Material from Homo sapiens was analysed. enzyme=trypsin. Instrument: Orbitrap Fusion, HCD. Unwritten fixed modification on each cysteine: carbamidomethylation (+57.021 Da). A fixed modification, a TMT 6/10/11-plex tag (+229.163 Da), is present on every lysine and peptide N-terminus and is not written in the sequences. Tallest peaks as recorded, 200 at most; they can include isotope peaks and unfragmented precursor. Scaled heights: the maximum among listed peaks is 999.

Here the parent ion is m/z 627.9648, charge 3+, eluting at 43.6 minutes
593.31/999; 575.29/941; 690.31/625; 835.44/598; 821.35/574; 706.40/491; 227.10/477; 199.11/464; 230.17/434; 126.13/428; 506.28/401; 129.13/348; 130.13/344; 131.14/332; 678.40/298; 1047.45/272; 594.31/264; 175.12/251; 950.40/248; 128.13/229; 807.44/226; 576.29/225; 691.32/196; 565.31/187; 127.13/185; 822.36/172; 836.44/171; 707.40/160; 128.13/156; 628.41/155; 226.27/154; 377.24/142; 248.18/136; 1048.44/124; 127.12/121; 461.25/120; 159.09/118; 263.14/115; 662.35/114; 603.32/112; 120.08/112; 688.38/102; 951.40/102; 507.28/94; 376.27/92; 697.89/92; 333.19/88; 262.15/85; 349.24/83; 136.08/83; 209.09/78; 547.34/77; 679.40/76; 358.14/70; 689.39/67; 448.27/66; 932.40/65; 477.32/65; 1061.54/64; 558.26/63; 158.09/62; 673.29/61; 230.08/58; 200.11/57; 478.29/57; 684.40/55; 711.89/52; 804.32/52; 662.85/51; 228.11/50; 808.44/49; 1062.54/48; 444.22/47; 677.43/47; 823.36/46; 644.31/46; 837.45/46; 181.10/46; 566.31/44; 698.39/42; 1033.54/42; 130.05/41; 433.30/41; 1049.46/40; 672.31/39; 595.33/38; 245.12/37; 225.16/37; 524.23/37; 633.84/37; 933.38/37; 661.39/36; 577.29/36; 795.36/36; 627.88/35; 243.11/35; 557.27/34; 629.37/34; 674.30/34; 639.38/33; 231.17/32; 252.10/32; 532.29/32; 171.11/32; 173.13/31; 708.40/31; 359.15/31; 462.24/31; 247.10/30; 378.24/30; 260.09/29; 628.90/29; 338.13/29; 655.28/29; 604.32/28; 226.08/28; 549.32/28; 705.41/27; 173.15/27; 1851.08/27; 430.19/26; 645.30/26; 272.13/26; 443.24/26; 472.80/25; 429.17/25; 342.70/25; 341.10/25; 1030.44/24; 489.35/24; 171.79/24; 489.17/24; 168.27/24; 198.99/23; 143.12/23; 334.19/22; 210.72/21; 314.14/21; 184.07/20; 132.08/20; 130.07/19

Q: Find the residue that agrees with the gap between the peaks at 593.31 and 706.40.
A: Observed 113.09, residue mass 113.08, matched to leucine or isoleucine (L/I).

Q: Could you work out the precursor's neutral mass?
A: The neutral mass is 1880.873 Da, from (m/z − 1.00728) × 3.

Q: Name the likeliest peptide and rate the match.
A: {"FESLEPEMN[Deamidated]NQASR": 0.99}

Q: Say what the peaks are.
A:
- 120.08: immonium F
- 126.13: reporter
- 127.12: reporter
- 127.13: reporter
- 128.13: reporter
- 128.13: reporter
- 129.13: reporter
- 130.13: reporter
- 131.14: reporter
- 158.09: y1-NH3
- 175.12: y1
- 199.11: internal EP-CO
- 200.11: internal EP-CO isotope
- 209.09: internal EP-H2O
- 227.10: internal EP
- 228.11: internal EP isotope
- 230.08: internal N[Deamidated]N
- 230.17: intact tag
- 231.17: intact tag isotope
- 243.11: internal NQ
- 245.12: y2-NH3
- 262.15: y2
- 333.19: y3
- 334.19: y3 isotope
- 349.24: a1
- 358.14: internal N[Deamidated]NQ
- 377.24: b1
- 378.24: b1 isotope
- 429.17: internal N[Deamidated]NQA
- 443.24: y4-H2O
- 444.22: y4-NH3
- 461.25: y4
- 478.29: a2
- 506.28: b2
- 507.28: b2 isotope
- 524.23: y9^2
- 557.27: y5-H2O
- 558.26: y5-NH3
- 565.31: a3
- 566.31: a3 isotope
- 575.29: y5
- 576.29: y5 isotope
- 577.29: y5 2nd isotope
- 593.31: b3
- 594.31: b3 isotope
- 645.30: y11^2
- 672.31: y6-H2O
- 673.29: y6-NH3
- 678.40: a4
- 679.40: a4 isotope
- 688.38: b4-H2O
- 689.39: b4-H2O isotope
- 690.31: y6
- 691.32: y6 isotope
- 706.40: b4
- 707.40: b4 isotope
- 708.40: b4 2nd isotope
- 804.32: y7-NH3
- 807.44: a5
- 808.44: a5 isotope
- 821.35: y7
- 822.36: y7 isotope
- 823.36: y7 2nd isotope
- 835.44: b5
- 836.44: b5 isotope
- 837.45: b5 2nd isotope
- 933.38: y8-NH3
- 950.40: y8
- 951.40: y8 isotope
- 1033.54: a7
- 1047.45: y9
- 1061.54: b7
- 1062.54: b7 isotope

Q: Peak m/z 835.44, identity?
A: Assignment for m/z 835.44: b5, i.e. the first 5 residues (FESLE), charge 1+.